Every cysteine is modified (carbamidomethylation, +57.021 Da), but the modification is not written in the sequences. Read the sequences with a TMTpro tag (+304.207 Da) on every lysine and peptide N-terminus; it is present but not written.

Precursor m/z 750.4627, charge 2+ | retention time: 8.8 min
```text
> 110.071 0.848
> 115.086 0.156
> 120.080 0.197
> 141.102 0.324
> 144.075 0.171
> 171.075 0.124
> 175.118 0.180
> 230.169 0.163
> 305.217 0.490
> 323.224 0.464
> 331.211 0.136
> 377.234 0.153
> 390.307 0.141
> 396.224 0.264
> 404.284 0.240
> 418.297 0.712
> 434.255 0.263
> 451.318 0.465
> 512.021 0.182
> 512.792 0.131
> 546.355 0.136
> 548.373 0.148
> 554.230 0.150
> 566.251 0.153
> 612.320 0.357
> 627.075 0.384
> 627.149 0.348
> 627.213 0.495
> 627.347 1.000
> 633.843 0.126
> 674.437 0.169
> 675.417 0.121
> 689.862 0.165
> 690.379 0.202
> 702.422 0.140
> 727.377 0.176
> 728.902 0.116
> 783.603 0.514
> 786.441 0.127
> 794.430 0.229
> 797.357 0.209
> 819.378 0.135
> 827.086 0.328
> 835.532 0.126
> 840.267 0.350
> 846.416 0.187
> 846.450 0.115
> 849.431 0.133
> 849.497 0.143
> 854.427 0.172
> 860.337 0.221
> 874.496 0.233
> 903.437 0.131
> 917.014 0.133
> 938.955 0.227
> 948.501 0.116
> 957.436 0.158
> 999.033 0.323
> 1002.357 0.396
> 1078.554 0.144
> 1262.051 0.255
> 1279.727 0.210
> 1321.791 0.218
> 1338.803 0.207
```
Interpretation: IHFFLSK
Estimated confidence: 0.90
PTMs: only the fixed ones
Calculated mass: 1498.9157 Da
Precursor mass error: -3.2 ppm
Intensity explained: 21%
Backbone bonds with an ion: 4 of 6
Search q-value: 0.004
Source protein: Protein DEK (DEK, P35659)
Residues: 94-100
Species: Homo sapiens
Measured neutral mass: 1498.911 Da
Assigned peaks: imm. H = 110.071; imm. F = 120.080; tag ion = 305.217; a1 = 390.307; b1 = 418.297; y1 = 451.318; a3 = 674.437; b3 = 702.422; b4 = 849.497

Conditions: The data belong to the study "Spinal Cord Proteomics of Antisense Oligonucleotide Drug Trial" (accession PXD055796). In terms of species, the sample is from Homo sapiens. The sample: run type: fraction series; material: spinal cord tissue; extract: high-pH reversed-phase peptide fraction; fraction: 57. Peptides were generated by digestion with trypsin. The instrument was Orbitrap Astral, and the fragmentation method was HCD.